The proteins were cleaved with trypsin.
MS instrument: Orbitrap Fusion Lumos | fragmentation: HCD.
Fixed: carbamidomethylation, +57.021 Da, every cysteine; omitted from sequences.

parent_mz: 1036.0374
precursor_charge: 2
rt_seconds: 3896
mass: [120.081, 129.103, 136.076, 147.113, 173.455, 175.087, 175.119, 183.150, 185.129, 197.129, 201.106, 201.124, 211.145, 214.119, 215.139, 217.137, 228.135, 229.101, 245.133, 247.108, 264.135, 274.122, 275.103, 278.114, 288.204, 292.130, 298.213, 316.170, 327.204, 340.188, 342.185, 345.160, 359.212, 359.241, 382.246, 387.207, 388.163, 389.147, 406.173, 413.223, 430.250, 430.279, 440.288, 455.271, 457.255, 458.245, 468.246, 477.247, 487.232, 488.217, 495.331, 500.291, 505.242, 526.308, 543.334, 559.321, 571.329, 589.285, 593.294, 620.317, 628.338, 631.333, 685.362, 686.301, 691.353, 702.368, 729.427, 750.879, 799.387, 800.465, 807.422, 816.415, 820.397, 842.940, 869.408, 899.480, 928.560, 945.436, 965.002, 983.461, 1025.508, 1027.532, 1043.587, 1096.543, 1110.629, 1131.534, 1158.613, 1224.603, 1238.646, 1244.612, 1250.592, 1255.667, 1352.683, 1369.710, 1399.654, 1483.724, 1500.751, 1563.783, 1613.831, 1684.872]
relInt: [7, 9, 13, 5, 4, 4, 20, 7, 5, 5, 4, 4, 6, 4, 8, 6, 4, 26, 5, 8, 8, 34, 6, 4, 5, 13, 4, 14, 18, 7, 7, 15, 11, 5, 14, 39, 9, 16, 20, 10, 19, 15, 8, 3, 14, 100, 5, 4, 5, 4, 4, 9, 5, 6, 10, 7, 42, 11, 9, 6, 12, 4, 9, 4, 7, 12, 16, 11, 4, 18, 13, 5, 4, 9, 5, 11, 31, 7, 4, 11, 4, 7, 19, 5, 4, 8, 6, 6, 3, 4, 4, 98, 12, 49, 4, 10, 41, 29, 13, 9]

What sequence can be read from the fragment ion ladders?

Precursor neutral mass is 2070.060 Da (m/z 1036.0374, charge state 2+).

The y-ion series, read from the C-terminus, with a start of 19.018 (water plus a proton):
y1 175.119: +156.101 = R
y2 288.204: +113.085 = L/I
y3 359.241: +71.037 = A
y4 430.279: +71.038 = A
y5 559.321: +129.042 = E
y7 729.427: +170.106 = a gap that could be A + V, or G + L/I
y8 800.465: +71.038 = A
y9 928.560: +128.095 = K
y10 1043.587: +115.027 = D
y11 1158.613: +115.026 = D
y12 1255.667: +97.054 = P
y13 1369.710: +114.043 = N
y14 1500.751: +131.041 = M
y15 1613.831: +113.080 = L/I
y16 1684.872: +71.041 = A
Delta mass, final y ion to intact peptide (MH+): 386.20 = a gap, left open

Reading from the N-terminal end, the b series starts at a proton (1.007):
b? 274.122: +273.115 = a gap that could be C(+57.02) + L/I, or S + W
b? 387.207: +113.085 = L/I
b? 458.245: +71.038 = A
b? 571.329: +113.084 = L/I
b? 702.368: +131.039 = M
b? 816.415: +114.047 = N

What the steps support is <273.115>LALMNPDDKA<170.106>EAALR; they leave the rest open. Mass does not tell L from I, so L stands for either.

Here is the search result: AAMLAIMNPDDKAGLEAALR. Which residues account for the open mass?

273.115: AAM, 273.115 by calculation
170.106: GL, 170.106 by calculation
Peptide mass: 2070.060 Da (calculated).

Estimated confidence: confident
Assigned peaks: 175.119 is y1; 288.204 is y2; 359.241 is y3; 430.279 is y4; 559.321 is y5; 729.427 is y7; 800.465 is y8; 928.560 is y9; 1043.587 is y10; 1158.613 is y11; 1255.667 is y12; 628.338 is y12^2; 1369.710 is y13; 685.362 is y13^2; 1500.751 is y14; 750.879 is y14^2; 1613.831 is y15; 807.422 is y15^2; 1684.872 is y16; 842.940 is y16^2; 899.480 is y17^2; 965.002 is y18^2; 274.122 is b3; 387.207 is b4; 458.245 is b5; 571.329 is b6; 702.368 is b7; 816.415 is b8; 1238.646 is y12-NH3; 1352.683 is y13-NH3; 1483.724 is y14-NH3; 799.387 is b8-NH3; 359.212 is a4; 430.250 is a5; 543.334 is a6; 1027.532 is precursor-NH3^2; 185.129 is LA internal; 217.137 is ML-CO internal; 245.133 is ML internal; 298.213 is LAI internal; 316.170 is AML internal
Probably mixed in: QYNVPLEQIYEAYPNAR [z=2] - 292.130 is b2; 406.173 is b3; 457.255 is y4; 505.242 is b4; 620.317 is y5; 691.353 is y6; 820.397 is y7; 983.461 is y8; 1096.543 is y9; 1224.603 is y10; 1563.783 is y13